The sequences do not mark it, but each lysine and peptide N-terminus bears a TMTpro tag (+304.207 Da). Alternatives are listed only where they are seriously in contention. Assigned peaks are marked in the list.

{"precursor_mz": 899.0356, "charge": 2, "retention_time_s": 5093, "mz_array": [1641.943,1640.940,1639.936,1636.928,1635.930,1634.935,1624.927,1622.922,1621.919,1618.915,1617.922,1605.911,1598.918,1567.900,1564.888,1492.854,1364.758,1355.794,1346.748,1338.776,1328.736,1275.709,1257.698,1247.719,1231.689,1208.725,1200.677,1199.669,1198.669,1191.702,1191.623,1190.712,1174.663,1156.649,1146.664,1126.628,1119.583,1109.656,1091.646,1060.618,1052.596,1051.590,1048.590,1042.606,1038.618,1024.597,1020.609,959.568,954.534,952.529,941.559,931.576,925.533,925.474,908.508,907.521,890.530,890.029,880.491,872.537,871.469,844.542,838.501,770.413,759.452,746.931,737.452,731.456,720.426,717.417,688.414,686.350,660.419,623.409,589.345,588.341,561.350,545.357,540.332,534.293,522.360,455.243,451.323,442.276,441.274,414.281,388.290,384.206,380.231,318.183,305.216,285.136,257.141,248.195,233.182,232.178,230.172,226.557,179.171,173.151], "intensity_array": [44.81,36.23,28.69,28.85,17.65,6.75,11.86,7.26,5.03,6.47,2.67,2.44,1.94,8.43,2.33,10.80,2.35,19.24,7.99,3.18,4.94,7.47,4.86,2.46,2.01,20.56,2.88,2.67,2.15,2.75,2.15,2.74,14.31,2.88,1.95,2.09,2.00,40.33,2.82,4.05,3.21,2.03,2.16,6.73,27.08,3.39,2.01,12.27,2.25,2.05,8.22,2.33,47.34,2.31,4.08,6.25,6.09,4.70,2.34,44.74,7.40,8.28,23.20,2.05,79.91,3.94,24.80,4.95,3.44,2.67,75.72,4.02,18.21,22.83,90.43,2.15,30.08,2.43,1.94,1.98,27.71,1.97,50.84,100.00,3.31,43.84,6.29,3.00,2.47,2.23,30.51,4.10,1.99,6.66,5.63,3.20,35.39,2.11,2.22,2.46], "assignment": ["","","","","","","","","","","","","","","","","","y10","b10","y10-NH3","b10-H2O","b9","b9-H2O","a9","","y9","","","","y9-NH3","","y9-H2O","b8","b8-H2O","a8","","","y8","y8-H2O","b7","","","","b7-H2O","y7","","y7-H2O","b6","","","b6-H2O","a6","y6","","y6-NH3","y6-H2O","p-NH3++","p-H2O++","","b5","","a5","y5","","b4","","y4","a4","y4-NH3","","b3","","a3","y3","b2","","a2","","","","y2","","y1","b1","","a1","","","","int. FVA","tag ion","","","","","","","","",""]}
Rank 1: HFVALSTNTAK
Certainty: 0.99
Error: +6.9 ppm
Neutral mass: 1796.057 Da
Stretches of unproven order: none

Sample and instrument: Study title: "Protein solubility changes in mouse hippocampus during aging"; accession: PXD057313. The sample material stems from Mus musculus. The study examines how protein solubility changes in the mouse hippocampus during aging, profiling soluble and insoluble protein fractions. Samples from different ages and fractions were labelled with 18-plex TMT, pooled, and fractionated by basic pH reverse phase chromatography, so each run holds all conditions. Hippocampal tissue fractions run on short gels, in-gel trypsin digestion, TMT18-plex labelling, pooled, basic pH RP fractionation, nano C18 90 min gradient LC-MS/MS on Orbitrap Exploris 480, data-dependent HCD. Conditions of this sample: run type: fraction series; material: hippocampus; fraction: 20. The protease here was trypsin. The mass spectrometer used was Orbitrap Exploris 480, with HCD as the fragmentation method.